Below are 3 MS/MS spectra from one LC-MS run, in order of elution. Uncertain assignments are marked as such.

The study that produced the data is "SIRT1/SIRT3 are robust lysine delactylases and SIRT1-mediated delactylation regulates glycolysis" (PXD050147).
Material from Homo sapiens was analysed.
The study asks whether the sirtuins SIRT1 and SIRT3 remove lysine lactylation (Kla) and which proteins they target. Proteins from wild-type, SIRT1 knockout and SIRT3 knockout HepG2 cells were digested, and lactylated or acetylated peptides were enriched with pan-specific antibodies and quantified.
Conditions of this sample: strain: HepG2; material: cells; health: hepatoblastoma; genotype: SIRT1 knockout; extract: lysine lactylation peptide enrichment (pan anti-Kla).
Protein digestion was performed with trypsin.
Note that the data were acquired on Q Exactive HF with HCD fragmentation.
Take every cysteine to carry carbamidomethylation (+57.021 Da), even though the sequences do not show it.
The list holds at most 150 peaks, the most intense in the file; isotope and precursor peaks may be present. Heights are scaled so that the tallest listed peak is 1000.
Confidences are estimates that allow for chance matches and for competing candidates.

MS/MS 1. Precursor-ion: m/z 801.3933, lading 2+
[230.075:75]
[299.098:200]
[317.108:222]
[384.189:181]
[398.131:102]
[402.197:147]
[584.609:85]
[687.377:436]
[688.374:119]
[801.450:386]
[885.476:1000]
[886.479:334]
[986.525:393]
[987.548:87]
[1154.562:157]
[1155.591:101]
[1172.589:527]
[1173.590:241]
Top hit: GGDSIGETPTPGASK[Lactyl]R (confidence 40%)
Precursor neutral mass: 1600.772 Da
Labelled peaks: 885.476 [y8] | 1172.589 [y11] | 687.377 [y6] | 986.525 [y9] | 886.479 [y8 iso1] | 1173.590 [y11 iso1] | 317.108 [b4] | 299.098 [b4-H2O] | 688.374 [y6 iso1] | 230.075 [b3]

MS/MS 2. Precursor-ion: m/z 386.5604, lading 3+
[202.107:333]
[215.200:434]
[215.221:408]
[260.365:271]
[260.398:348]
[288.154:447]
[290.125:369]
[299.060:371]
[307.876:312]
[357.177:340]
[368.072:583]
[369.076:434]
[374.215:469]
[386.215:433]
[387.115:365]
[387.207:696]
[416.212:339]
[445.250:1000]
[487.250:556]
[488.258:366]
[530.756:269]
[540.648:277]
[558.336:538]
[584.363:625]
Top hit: SK[Lactyl]QAILAAQR (confidence 75%)
Precursor neutral mass: 1156.659 Da
Labelled peaks: 445.250 [y4] | 487.250 [b4] | 558.336 [y5] | 374.215 [y3] | 288.154 [b2] | 488.258 [b4 iso1] | 416.212 [b3]

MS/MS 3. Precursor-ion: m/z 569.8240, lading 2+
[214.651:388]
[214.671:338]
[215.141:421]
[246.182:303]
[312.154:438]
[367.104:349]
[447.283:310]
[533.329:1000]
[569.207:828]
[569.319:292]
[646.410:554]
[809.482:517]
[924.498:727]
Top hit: LTDYISK[Lactyl]VK (confidence 75%)
Precursor neutral mass: 1137.633 Da
Labelled peaks: 533.329 [y4] | 924.498 [y7] | 646.410 [y5] | 809.482 [y6] | 312.154 [b3-H2O] | 215.141 [b2] | 246.182 [y2]